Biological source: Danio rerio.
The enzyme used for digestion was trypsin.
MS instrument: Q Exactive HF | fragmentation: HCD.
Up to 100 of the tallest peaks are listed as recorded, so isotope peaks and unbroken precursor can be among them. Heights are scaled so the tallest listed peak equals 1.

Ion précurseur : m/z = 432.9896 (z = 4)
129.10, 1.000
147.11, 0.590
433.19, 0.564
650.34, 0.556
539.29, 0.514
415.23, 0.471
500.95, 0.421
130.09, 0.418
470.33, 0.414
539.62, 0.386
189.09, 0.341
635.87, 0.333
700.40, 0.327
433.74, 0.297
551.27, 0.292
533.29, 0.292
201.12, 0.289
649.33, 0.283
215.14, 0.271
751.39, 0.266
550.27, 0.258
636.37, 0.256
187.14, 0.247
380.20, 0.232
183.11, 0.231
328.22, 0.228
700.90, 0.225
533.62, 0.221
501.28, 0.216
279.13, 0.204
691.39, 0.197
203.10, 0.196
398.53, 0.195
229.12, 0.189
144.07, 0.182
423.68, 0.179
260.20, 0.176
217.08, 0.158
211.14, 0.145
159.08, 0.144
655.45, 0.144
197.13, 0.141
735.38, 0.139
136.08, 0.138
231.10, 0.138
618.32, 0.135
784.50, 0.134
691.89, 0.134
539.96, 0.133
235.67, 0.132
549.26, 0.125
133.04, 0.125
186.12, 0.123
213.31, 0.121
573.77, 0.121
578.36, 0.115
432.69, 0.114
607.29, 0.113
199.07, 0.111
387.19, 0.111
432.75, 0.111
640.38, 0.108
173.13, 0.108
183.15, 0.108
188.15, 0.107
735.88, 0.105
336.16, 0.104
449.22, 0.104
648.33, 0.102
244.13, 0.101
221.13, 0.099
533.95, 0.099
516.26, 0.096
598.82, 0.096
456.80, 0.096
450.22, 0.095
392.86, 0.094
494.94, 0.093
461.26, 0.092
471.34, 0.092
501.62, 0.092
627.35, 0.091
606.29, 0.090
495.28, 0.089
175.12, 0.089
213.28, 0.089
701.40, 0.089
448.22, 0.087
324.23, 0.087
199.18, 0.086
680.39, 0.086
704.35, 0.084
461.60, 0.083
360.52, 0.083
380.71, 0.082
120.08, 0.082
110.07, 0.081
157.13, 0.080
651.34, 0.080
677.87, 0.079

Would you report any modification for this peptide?
Nope.

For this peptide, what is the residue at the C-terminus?
K = lysine.

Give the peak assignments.
147.11 is y1; 260.20 is y2; 187.14 is y3++; 470.33 is y4; 235.67 is y4++; 655.45 is y6; 784.50 is y7; 456.80 is y8++; 578.36 is y10++; 635.87 is y11++; 700.40 is y12++; 500.95 is y13+++; 539.29 is y14+++; 229.12 is b2; 735.38 is b13++; 129.10 is y1-H2O; 130.09 is y1-NH3; 627.35 is y11-NH3++; 691.39 is y12-H2O++; 201.12 is a2; 324.23 is PLL internal; 471.34 is y4 isotope; 501.28 is y13+++ isotope; 501.62 is y13+++ 2nd isotope; 539.62 is y14+++ isotope; 539.96 is y14+++ 2nd isotope; 636.37 is y11++ isotope; 691.89 is y12-H2O++ isotope; 700.90 is y12++ isotope; 701.40 is y12++ 2nd isotope; 735.88 is b13++ isotope

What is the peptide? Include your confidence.
LDTEDKDKEGKPLLK, near certain

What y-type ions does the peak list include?
y1, y2, y3, y4, y6, y7, y8, y10, y11, y12, y13 and y14.

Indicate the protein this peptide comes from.
Elongation factor 2b (eef2b, Q6P3J5), residues 323 to 337.

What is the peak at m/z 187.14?
The ion at m/z 187.14 is y3++, corresponding to the last 3 residues (LLK), charge 2+.

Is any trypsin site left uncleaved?
Cleavage did not occur after K6 and K8; the total is 2.